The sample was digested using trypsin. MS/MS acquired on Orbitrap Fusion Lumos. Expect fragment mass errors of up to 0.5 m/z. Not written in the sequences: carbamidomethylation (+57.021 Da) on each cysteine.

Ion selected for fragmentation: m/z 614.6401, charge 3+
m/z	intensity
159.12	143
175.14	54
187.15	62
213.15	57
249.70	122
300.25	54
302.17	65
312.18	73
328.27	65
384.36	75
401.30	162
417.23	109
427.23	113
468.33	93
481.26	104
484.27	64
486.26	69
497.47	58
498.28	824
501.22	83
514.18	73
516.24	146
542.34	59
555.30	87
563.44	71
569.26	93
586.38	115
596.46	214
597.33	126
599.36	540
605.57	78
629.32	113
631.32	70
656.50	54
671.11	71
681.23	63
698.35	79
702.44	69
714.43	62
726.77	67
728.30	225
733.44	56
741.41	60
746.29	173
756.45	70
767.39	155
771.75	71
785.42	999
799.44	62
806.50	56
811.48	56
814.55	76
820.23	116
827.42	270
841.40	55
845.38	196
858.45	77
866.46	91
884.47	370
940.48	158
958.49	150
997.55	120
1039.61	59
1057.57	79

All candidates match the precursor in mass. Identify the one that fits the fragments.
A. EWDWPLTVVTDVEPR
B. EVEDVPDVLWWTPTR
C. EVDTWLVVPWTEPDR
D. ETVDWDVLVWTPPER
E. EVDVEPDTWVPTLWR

D, peptide ETVDWDVLVWTPPER.

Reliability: high, 99%
Fragment matches: 159.12 [immonium W], 175.14 [y1], 213.15 [b2-H2O], 249.70 [y4²⁺], 300.25 [y5²⁺], 302.17 [a3], 312.18 [b3-H2O], 401.30 [y3], 417.23 [a4], 427.23 [b4-H2O], 481.26 [y4-NH3], 498.28 [y4], 599.36 [y5], 631.32 [b5], 728.30 [b6-H2O], 746.29 [b6], 767.39 [y6-H2O], 785.42 [y6], 806.50 [y13²⁺], 827.42 [b7-H2O], 845.38 [b7], 866.46 [y7-H2O], 884.47 [y7], 940.48 [b8-H2O], 958.49 [b8], 997.55 [y8], 1039.61 [b9-H2O], 1057.57 [b9]